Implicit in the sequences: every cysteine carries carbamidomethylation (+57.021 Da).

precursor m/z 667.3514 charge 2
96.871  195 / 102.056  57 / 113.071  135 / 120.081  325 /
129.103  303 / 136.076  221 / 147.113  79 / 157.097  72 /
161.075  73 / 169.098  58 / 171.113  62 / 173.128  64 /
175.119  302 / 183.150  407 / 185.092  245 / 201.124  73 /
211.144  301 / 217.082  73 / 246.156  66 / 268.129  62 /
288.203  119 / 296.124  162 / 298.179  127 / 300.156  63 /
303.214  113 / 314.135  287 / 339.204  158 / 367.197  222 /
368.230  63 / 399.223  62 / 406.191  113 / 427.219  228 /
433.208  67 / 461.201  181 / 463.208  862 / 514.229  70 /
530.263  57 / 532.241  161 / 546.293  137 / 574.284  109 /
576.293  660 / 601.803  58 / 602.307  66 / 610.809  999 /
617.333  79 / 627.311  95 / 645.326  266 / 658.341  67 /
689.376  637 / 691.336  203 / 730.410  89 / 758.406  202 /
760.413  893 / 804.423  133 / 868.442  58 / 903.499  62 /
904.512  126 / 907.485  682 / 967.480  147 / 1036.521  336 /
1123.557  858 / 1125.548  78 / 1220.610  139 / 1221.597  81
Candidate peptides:
* LPSEFALLGCAR: 99%
PTMs: only the fixed ones; Calculated mass: 1332.6860 Da; Explained intensity: 77%; Bond coverage: 11 of 11; Measured neutral mass: 1332.688 Da; Stretches of unproven order: none
Identified fragments: y1 +R (175.119); y2 +A (246.156); y3 +C (406.191); y4 +G (463.208); y5 +L (576.293); y6 +L (689.376); y7 +A (760.413); y8 +F (907.485); y9 +E (1036.521); y10 +S (1123.557); y11 +P (1220.610); y11++ (610.809); b2 +LP (211.144); b3 +S (298.179); b4 +E (427.219); b5 +F (574.284); b6 +A (645.326); b7 +L (758.406); y11-H2O++ (601.803); b6-H2O (627.311); a2 (183.150); a4 (399.223); a5 (546.293); a6 (617.333); a7 (730.410); precursor-H2O++ (658.341); internal-PS-CO (157.097); internal-LG (171.113); internal-PS (185.092); internal-SE (217.082); internal-PSE-H2O (296.124); internal-PSE (314.135); internal-PSEF (461.201); internal-PSEFA (532.241); E immonium (102.056); F immonium (120.081); y11-H2O++ isotope (602.307)

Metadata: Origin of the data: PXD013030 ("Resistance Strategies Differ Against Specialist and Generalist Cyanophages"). Conditions of this sample: organism: Synechococcus; treatment: cyanophage infection. Proteins were cut into peptides with trypsin. Fragmentation was carried out by HCD, with Q Exactive as the instrument.